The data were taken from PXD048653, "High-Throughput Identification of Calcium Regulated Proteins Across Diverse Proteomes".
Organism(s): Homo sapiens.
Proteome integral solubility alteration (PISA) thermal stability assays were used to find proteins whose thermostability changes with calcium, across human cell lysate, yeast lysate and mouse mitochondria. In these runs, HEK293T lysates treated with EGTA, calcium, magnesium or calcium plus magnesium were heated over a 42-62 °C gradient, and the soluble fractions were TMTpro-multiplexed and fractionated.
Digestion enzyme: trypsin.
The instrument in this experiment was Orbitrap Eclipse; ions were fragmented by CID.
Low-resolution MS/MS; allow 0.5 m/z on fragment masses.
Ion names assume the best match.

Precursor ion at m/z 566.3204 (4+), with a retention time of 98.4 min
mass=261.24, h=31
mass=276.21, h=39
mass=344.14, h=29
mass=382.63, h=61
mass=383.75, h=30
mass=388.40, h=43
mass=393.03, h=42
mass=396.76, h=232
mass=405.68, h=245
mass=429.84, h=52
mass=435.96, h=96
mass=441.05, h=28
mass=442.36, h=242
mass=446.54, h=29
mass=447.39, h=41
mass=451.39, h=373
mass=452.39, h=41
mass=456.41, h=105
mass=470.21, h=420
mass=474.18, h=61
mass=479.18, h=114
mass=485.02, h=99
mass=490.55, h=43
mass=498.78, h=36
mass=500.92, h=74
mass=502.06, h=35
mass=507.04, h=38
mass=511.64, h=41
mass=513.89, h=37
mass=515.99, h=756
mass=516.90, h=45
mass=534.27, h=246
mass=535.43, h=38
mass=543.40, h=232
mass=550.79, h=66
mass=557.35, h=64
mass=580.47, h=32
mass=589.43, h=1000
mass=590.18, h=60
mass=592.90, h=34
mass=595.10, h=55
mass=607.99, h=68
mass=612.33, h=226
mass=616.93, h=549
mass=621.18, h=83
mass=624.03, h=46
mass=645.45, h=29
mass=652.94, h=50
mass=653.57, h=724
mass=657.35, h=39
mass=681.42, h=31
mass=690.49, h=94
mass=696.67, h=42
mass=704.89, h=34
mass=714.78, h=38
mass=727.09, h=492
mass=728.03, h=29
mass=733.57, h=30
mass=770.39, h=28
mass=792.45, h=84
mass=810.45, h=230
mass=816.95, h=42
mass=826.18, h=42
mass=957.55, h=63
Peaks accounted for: 589.43 [y4^2]; 515.99 [y3^2]; 653.57 [y5^2]; 616.93 [b7^2]; 727.09 [y6^2]; 470.21 [b5-H2O^2]; 451.39 [y1]; 534.27 [b6-H2O^2]; 442.36 [y2^2]; 543.40 [b6^2]; 810.45 [b4]; 612.33 [b2]; 479.18 [b5^2]; 485.02 [y6^3]; 435.96 [y5^3]; 690.49 [b8^2]; 792.45 [b4-H2O]; 957.55 [b5]; 826.18 [y8^2]; 452.39 [y1 isotope]
Candidates, best first:
1. [TMTpro]-C[Carbamidomethyl]M[Oxidation]PTFQFFK[TMTpro]K[TMTpro] - 99%
Mods: a TMTpro tag on the N-terminus, carbamidomethylation on C1, oxidation on M2, a TMTpro tag on K9 and a TMTpro tag on K10; Elemental formula: C87[13C]21H167N17[15N]6O24S2; Theoretical neutral mass: 2261.2522 Da; Mass error: +0.1 ppm; Intensity explained: 72%; Protein: Thioredoxin (TXN, P10599); Residues the ladder does not order: C1-M2, P3-T4